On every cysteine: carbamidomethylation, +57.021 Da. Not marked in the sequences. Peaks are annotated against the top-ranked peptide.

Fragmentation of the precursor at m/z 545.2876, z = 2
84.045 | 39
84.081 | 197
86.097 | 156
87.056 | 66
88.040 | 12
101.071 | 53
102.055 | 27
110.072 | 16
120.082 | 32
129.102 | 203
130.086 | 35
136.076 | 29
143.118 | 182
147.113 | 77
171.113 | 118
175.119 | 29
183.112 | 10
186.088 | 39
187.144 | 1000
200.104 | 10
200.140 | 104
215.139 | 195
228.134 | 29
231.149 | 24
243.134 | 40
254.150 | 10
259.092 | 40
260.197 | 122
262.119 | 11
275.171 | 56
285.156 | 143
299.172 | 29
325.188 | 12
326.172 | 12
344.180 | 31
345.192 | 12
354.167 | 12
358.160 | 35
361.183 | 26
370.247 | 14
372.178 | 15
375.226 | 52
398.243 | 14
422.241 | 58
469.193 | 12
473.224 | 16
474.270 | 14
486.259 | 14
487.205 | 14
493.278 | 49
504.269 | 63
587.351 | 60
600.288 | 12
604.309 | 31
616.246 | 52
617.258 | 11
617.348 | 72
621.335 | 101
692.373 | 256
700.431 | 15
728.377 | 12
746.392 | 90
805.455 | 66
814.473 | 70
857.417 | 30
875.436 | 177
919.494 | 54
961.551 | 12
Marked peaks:
187.144 a2
129.102 y1-H2O
84.081 imm K-NH3
215.139 b2
875.436 y7
86.097 imm L/I
260.197 y2
746.392 y6
147.113 y1
617.348 y5
504.269 y4
375.226 y3
243.134 int. LE
259.092 int. EE
84.045 imm E-H2O
358.160 int. IED
130.086 y1-NH3
344.180 b3
857.417 y7-H2O
102.055 imm E
473.224 b4
372.178 int. LEE
487.205 int. EIED
486.259 y4-H2O
354.167 int. LEE-H2O
326.172 b3-H2O
728.377 y6-H2O
88.040 imm D
Assignment: TLEEIEDLK, 0.99
PTMs: none | Elemental formula: C47H80N10O19 | Precursor error: +0.5 ppm | Backbone bonds with an ion: 7 of 8 | From protein: Tyrosine--tRNA ligase (tyrS, P56417) | Species: Helicobacter pylori | Observed mass: 1088.561 Da
Likely also present: VANLAQAFGAK, charge 2, m/z 545.31; its peaks: b2 171.113, y3 275.171, b3 285.156, b4 398.243, y4 422.241, y5 493.278, y6 621.335, y7 692.373, y8 805.455, y9 919.494

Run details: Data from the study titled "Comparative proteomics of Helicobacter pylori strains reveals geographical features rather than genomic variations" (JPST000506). Conditions of this sample: organism: Helicobacter pylori. For digestion, trypsin was used.